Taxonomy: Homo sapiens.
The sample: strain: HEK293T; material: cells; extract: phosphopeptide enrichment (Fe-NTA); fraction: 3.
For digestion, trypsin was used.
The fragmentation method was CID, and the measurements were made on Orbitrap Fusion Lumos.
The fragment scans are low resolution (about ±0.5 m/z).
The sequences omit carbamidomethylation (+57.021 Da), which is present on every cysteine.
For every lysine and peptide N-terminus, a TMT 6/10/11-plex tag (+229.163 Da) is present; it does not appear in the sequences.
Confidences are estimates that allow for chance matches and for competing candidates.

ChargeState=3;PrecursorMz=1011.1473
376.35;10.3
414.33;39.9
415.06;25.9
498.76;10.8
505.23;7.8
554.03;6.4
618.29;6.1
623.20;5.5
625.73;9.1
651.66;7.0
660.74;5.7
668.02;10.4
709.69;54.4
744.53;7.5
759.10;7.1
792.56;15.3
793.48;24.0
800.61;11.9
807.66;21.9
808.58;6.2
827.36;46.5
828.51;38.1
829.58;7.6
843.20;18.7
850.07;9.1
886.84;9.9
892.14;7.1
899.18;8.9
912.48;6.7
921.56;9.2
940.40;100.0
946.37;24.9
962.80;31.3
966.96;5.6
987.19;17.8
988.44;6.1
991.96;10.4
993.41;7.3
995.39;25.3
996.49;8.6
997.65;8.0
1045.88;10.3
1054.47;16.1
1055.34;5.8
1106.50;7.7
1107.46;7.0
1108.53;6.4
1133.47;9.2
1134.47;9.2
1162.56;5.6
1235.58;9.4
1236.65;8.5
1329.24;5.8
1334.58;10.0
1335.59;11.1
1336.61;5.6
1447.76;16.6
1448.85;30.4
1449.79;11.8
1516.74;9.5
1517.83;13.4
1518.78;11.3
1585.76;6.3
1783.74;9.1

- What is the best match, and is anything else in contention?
  YETPSDAIEVIS[+79.9663]PASS[+79.9663]PAPPQEK (probable)

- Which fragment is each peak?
  * 709.69 = y11^2
* 827.36 = y5
* 414.33 = y5^2
* 995.39 = y7
* 807.66 = b13-H3PO4^2 or b12^2
* 843.20 = b14-H3PO4^2
* 1447.76 = b11
* 1054.47 = b18-H3PO4^2
* 792.56 = y12^2
* 800.61 = y13-H3PO4^2
* 668.02 = b10^2
* 376.35 = y1
* 1334.58 = b10
* 886.84 = b15-H3PO4^2
* 1516.74 = b12-H3PO4
* 1235.58 = b9
* 899.18 = y14^2
* 996.49 = y7+i
* 1236.65 = b9+i
* 505.23 = y2
* 1106.50 = b8
* 993.41 = b7
* 759.10 = b12-H3PO4^2
* 892.14 = b14^2
* 618.29 = b9^2
* 1162.56 = y8
* 623.20 = b3

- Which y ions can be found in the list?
  y1, y2, y5, y7, y8, y11, y12 and y14.

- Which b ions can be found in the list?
  b3, b7, b8, b9, b10, b11 and b14.

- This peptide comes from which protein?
  Nuclear receptor corepressor 1 (NCOR1, O75376), residues 1966 to 1988.

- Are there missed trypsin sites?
  No missed sites.